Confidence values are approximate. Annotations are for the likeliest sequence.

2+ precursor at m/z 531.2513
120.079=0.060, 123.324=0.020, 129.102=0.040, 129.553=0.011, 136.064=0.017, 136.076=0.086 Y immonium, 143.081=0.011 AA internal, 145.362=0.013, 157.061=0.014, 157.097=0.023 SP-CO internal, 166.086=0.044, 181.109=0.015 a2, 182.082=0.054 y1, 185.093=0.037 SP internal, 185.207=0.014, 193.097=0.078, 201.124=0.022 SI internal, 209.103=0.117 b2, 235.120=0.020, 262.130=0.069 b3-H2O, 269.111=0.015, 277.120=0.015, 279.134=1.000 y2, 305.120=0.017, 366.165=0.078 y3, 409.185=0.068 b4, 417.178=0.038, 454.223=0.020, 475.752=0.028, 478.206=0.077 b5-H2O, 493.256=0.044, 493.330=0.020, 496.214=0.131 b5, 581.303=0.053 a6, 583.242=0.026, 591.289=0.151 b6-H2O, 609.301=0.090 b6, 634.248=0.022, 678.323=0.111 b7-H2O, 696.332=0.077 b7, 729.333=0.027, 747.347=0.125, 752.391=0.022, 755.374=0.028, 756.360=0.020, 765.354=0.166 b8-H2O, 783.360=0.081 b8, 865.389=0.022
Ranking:
1. HAAESISSPY (prob. 99%)
Chemical formula: C46H68N12O17 | Calculated mass: 1060.4825 Da | Precursor error: +5.2 ppm | Intensity explained: 75% | Bond coverage: 7 of 9 | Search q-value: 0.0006 | From protein: Zinc finger protein 217 (ZNF217, O75362) | Observed mass: 1060.488 Da | Order not fixed by the main ion series: H1-A2, A3-E4

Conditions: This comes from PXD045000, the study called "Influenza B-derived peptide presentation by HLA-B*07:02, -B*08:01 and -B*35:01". Taxon: Homo sapiens. Sample details: strain: C1R.B*35:01; material: B-lymphoblastoid cells; genotype: transfected with HLA-B*35:01; treatment: uninfected; extract: HLA class I peptides immunopurified with W6/32 antibody; fraction: pool 1. The experiment did not involve protease digestion of the sample. Measurements were performed with Q Exactive as the instrument.